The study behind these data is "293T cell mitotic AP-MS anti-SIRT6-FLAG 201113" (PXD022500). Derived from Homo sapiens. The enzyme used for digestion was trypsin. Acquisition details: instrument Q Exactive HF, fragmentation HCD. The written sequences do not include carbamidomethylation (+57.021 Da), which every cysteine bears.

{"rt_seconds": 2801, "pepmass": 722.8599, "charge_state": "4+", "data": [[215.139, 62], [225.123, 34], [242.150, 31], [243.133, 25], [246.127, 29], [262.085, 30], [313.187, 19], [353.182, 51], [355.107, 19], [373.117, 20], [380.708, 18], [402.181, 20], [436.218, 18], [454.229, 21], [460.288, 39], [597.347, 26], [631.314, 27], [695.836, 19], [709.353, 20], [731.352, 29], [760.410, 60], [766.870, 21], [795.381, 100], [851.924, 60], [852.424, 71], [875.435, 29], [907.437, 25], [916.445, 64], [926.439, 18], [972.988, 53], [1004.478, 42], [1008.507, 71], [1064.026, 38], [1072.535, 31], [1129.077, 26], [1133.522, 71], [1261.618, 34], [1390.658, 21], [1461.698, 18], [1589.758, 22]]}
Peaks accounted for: no ion series assigned
Proposed sequence: not identified